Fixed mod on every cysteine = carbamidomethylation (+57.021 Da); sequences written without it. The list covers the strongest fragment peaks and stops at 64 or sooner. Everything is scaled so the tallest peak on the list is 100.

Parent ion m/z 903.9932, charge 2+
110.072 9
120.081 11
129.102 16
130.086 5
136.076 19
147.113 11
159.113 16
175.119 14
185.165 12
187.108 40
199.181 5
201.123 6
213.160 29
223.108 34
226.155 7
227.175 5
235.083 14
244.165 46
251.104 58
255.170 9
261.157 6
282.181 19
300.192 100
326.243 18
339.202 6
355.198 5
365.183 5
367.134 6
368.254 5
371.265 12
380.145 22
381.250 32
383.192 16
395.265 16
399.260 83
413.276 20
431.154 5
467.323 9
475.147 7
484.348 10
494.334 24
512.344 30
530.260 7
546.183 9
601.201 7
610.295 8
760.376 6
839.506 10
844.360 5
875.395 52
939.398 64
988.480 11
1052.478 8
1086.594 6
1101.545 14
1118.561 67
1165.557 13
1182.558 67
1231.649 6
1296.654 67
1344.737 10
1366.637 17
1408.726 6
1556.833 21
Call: SVLVLIPLQSM[Oxidation]HNDPK
Probability: 99%
Close rivals: nothing close
Modifications: oxidation on M11; Formula: C80H135N21O24S; Monoisotopic mass: 1805.9710 Da; Error: +0.5 ppm; Matched intensity: 50%; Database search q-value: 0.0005
Fragment matches: imm. H 110.072, y_1-H2O 129.102, y_1-NH3 130.086, y_1 147.113, a_2 159.113, b_2 187.108, y_2-H2O 226.155, y_2 244.165, b_3-H2O 282.181, b_3 300.192, LVL internal 326.243, PLQ internal 339.202, HND internal 367.134, a_4 371.265, b_4-H2O 381.250, b_4 399.260, a_5 484.348, b_5-H2O 494.334, b_5 512.344, y_5 610.295, y_7 844.360, y_10-CH4SO 1118.561, y_10 1182.558, y_11-CH4SO 1231.649, y_12 1408.726

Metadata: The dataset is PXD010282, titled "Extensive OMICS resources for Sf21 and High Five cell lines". The study's record names Spodoptera frugiperda and Trichoplusia ni. Peptides were produced with trypsin as the protease. The software merged each recognised isotope cluster into one peak at charge 1.